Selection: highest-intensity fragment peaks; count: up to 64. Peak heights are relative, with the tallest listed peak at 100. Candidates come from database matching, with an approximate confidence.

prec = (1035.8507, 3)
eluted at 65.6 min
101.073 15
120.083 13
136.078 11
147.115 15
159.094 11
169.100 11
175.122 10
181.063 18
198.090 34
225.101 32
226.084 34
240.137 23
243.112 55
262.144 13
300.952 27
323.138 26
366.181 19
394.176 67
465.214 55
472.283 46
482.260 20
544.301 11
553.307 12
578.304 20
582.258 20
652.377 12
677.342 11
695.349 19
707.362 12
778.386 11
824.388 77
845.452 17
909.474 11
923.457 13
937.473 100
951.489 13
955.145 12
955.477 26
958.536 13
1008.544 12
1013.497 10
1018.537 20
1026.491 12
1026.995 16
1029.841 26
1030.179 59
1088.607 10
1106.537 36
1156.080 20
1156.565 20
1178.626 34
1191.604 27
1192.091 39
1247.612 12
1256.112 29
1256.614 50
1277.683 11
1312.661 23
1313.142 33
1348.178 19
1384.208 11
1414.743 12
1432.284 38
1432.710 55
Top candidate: QNPAALEAVWDFAYDHVGYLGTNTPIDK
ID confidence: near certain
Elemental formula: C142H205N35O44; Mass error: +13.6 ppm
Fragment ions: a1 = 101.07, Imm-F = 120.08, Imm-Y = 136.08, y1 = 147.12, Imm-W = 159.09, internal PA = 169.10, b2-H2O = 225.10, b2-NH3 = 226.08, internal PAA = 240.14, b2 = 243.11, y2 = 262.14, b3-NH3 = 323.14, b4-NH3 = 394.18, b5-NH3 = 465.21, y4 = 472.28, internal PAALEA = 553.31, b6-NH3 = 578.30, b8-NH3 = 778.39, y8 = 845.45, y26^3 = 955.15, y26^3 iso1 = 955.48, y9 = 958.54, y18^2 = 1013.50, parent-H2O^3 = 1029.84, parent-NH3^3 = 1030.18, y19^2 = 1106.54, y20^2 = 1156.08, y11 = 1178.63, y21^2 = 1191.60, y22-NH3^2 = 1247.61, y22^2 = 1256.11, y22^2 iso1 = 1256.61, y12 = 1277.68, y23^2 = 1312.66, y24^2 = 1348.18, y13 = 1414.74

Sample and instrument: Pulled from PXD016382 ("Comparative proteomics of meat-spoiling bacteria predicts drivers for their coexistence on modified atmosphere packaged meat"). The sample: material: bacterial cells; medium: meat simulation medium; time: exponential growth phase. The protease used was trypsin. These are HCD spectra acquired on Q Exactive HF-X.